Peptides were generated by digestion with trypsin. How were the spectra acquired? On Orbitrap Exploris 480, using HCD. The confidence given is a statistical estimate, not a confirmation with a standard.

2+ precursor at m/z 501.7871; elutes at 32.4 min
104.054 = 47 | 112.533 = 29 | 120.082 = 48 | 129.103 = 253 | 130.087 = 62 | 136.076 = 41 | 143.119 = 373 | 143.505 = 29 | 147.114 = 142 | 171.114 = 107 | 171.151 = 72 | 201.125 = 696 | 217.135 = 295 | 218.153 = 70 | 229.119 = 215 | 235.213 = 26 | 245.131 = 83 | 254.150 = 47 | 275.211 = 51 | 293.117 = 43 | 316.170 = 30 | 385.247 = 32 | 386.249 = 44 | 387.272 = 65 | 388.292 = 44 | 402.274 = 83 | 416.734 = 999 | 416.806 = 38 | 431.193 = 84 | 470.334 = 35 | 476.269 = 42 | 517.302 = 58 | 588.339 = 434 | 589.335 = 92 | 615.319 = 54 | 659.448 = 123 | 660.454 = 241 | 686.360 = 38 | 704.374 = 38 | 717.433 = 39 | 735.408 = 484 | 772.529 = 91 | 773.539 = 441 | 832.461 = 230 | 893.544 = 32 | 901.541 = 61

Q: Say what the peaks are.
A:
mz,ion
120.082,imm. F
129.103,y1-H2O
130.087,y1-NH3
143.119,a2
147.114,y1
171.114,b2
201.125,y2-NH3
217.135,internal-PF-CO
218.153,y2
245.131,internal-PF
316.170,internal-PFA
385.247,y4-NH3
402.274,y4
416.734,y8++
431.193,internal-PFAD
517.302,y5
588.339,y6
615.319,internal-PFADAL
735.408,y7
832.461,y8

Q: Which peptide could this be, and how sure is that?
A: GLPFADALAK
How sure: near certain, 99%

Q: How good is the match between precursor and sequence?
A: We calculate m/z 501.7846, so the error is +5.0 ppm.

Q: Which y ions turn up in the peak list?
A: y1, y2, y4, y5, y6, y7 and y8.